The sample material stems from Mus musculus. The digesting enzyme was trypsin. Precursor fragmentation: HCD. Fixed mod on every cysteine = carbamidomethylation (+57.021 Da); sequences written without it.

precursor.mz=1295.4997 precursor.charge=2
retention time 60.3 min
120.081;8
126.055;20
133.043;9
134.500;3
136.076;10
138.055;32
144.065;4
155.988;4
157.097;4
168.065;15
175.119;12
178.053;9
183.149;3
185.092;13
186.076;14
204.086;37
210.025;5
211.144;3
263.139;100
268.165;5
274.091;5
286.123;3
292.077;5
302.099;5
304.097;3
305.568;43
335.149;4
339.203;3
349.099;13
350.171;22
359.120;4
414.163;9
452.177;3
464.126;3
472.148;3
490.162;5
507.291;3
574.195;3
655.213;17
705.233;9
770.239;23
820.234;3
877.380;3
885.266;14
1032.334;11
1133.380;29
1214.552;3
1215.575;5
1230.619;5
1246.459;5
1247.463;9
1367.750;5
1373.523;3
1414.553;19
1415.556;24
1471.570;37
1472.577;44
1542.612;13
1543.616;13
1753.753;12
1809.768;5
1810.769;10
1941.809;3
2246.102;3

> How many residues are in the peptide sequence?
23 residues long.

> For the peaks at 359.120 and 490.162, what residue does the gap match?
The distance between the peaks is 131.042, which fits the residue mass of methionine (M), 131.040.

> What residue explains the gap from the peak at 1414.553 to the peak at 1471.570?
Here the gap is 57.017, a match for glycine (G) with its residue mass of 57.021.

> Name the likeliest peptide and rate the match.
GEDGMCMGPLAGPALTFDDCCCR
Confidence: almost certain

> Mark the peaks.
- 175.119: y1
- 335.149: y2
- 655.213: y4
- 770.239: y5
- 885.266: y6
- 1032.334: y7
- 1133.380: y8
- 1246.459: y9
- 1414.553: y11
- 1471.570: y12
- 1542.612: y13
- 1809.768: y16
- 302.099: b3
- 359.120: b4
- 490.162: b5
- 472.148: b5-H2O
- 820.234: b8-H2O
- 268.165: int(GPL)
- 286.123: int(MGP)
- 304.097: int(DGM)
- 339.203: int(GPLA)
- 349.099: int(GMC)
- 464.126: int(DGMC)
- 507.291: int(PLAGPA)
- 120.081: Imm-F
- 133.043: Imm-C(cam)
- 1415.556: y11 M+1
- 1472.577: y12 M+1
- 1543.616: y13 M+1
- 1810.769: y16 M+1

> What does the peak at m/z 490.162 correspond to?
The ion b5 gives the peak at m/z 490.162; it corresponds to the first 5 residues (GEDGM), charge 1+.

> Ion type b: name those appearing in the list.
b3, b4 and b5.

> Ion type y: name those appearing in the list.
y1, y2, y4, y5, y6, y7, y8, y9, y11, y12, y13 and y16.

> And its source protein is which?
Latent-transforming growth factor beta-binding protein 3 (Ltbp3, Q61810), residues 1093 to 1115 (shared; other genes: 1).